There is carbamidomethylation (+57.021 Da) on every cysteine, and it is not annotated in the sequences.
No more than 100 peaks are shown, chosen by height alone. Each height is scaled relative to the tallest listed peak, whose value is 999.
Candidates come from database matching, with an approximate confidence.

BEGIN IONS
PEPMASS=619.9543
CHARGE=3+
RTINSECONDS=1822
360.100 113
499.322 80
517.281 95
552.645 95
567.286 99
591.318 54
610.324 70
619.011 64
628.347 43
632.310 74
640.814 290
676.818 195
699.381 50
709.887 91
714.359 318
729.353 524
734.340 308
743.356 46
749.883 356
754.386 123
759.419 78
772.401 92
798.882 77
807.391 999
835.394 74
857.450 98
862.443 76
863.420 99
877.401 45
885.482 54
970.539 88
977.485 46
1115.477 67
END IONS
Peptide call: DEDAFFRDYAESHKK
Confidence: very strong, 99%
Calculated monoisotopic mass: 1856.8329 Da; Mass error: +4.4 ppm; Share of listed intensity explained: 52%; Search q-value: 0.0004; Stretches of unproven order: D1-E2, E11-K15
Annotation:
ion	m/z
b3	360.10
y9^2	567.29
y5-H2O	610.32
y5	628.35
y10-NH3^2	632.31
y10^2	640.81
y6	699.38
y11^2	714.36
y12^2	749.88
y13-NH3^2	798.88
y13^2	807.39
y7	862.44
y8	977.49

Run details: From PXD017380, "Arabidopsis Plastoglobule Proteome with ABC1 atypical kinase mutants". Source organism: Arabidopsis thaliana. Recorded for this sample: strain: Col-0; time: 2.5 weeks growth; medium: soil, 16 hour photoperiod. For digestion, trypsin was used. The mass spectrometer was Q Exactive.